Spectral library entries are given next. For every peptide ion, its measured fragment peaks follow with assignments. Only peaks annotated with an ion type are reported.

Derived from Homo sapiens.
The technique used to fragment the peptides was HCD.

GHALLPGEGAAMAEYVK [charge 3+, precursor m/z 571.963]
127.087	8	internal PG-CO
129.066	4	internal GA
129.103	5	y1-H2O
130.087	7	y1-NH3
136.076	8	imm(Y)
147.113	12	y1
155.082	11	internal PG
175.091	8	internal AM-CO
195.088	10	b2
200.104	5	internal GAA
201.087	4	internal AE
203.085	8	internal AM
244.094	4	internal GEG
246.182	10	y2
266.126	21	b3
284.125	24	internal PGE
295.177	5	b6²⁺
332.129	8	internal MAE
341.146	21	internal PGEG
351.214	7	a4
364.151	13	internal AEY
370.686	4	y6²⁺
379.210	43	b4
388.208	7	b8²⁺
407.714	4	b9-H2O²⁺
409.247	14	y3
416.721	20	b9²⁺
452.238	10	b10²⁺
463.219	4	internal AEYV
464.297	14	a5
474.285	4	b5-H2O
492.294	100	b5
495.192	6	internal MAEY
538.293	15	y4
609.326	62	y5
611.796	4	y12²⁺
646.367	17	b7
740.367	57	y6
775.411	6	b8
811.403	58	y7
814.427	4	b9-H2O
832.433	35	b9
882.438	9	y8
903.472	10	b10
939.462	24	y9
974.510	7	b11
1125.527	5	y11
Estimated probability: 99%

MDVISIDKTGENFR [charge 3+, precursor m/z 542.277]
104.054	60	imm(M)
120.082	40	imm(F)
173.130	37	internal IS-CO
175.120	12	y1
185.166	26	internal VI-CO
187.109	16	internal DV-CO
201.125	22	internal IS
213.161	12	internal VI
215.104	15	internal DV
219.082	30	a2
244.131	18	internal DK
247.077	100	b2
282.184	5	internal VIS-H2O
300.195	5	internal VIS
316.153	7	internal SID
318.151	6	a3
328.189	7	internal DVI
346.146	42	b3
415.224	7	internal DVIS
426.226	14	y7²⁺
436.237	10	y3
474.737	8	y8-H2O²⁺
483.740	22	y8²⁺
540.282	18	y9²⁺
565.275	6	y4
574.794	10	y10-H2O²⁺
583.798	85	y10²⁺
622.299	48	y5
631.330	6	y11-H2O²⁺
640.340	53	y11²⁺
689.877	26	y12²⁺
705.340	5	y6-H2O
723.347	73	y6
747.389	36	y13²⁺
851.443	26	y7
966.471	48	y8
1079.556	15	y9
1166.586	27	y10
Estimated probability: 99%

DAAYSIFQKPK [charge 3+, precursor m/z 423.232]
120.082	34	imm(F)
129.103	28	y1-H2O
130.088	10	y1-NH3
136.077	100	imm(Y)
147.114	25	y1
159.078	96	a2
173.130	22	internal SI-CO
187.073	53	b2
201.125	9	internal SI
207.115	47	internal AY-CO
223.109	8	internal YS-CO
226.157	9	y2-H2O
235.109	16	internal AY
244.167	21	y2
251.105	9	internal YS
257.163	5	internal QK
258.110	9	b3
276.137	25	internal FQ
304.133	10	internal AYS-H2O
322.142	12	internal AYS
324.200	9	y5²⁺
372.262	15	y3
380.743	7	y6²⁺
389.223	6	internal IFQ
404.235	6	internal FQK
476.254	6	internal SIFQ
483.294	7	y4-NH3
500.326	15	y4
505.791	16	y8²⁺
541.310	10	y9²⁺
647.393	62	y5
760.477	20	y6
847.511	44	y7
Estimated probability: 99%

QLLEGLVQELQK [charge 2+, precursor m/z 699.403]
101.071	18	a1
102.055	11	imm(E)
129.102	23	y1-H2O
130.086	11	y1-NH3
147.113	18	y1
187.072	7	internal EG
214.155	100	a2
215.139	12	internal LE-CO
224.140	36	b2-H2O
225.123	10	b2-NH3
228.135	13	internal VQ
242.150	47	b2
243.134	24	internal LE
257.161	13	y2-H2O
258.109	21	internal QE
258.145	12	y2-NH3
275.172	11	y2
300.156	28	internal LEG
337.225	13	b3-H2O
338.208	19	b3-NH3
353.185	7	internal QEL-H2O
355.234	14	b3
357.177	14	internal VQE
371.193	14	internal QEL
388.256	18	y3
413.239	7	internal LLEG
466.264	7	b4-H2O
499.289	8	y4-H2O
517.297	19	y4
523.290	7	b5-H2O
524.271	8	b5-NH3
627.346	10	y5-H2O
628.331	10	y5-NH3
645.359	24	y5
735.443	7	b7-H2O
744.426	18	y6
857.513	7	y7
914.538	21	y8
992.541	13	b9-H2O
1025.563	7	y9-H2O
1043.575	17	y9
1156.658	11	y10
Estimated probability: 99%

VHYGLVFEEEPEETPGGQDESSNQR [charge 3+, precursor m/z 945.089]
102.055	11	imm(E)
110.072	4	imm(H)
120.081	8	imm(F)
175.119	6	y1
199.108	8	internal TP
220.108	6	b4-H2O²⁺
227.103	25	internal EP
237.135	12	b2
241.082	4	internal EE-H2O
259.093	12	internal EE
277.119	8	internal FE
338.136	7	internal EEP-H2O
340.163	6	internal PGGQ
356.146	37	internal EEP
400.199	8	b3
455.191	14	internal PGGQD
457.194	23	internal PEET
504.253	7	y4
542.307	4	a5
570.302	14	b5
591.286	16	y5
669.373	27	b6
720.327	15	y6
816.442	18	b7
835.357	23	y7
963.411	7	y8
1020.437	9	y9
1074.527	15	b9
1077.455	21	y10
1174.509	100	y11
1203.570	54	b10
1275.566	7	y12
Estimated probability: 99%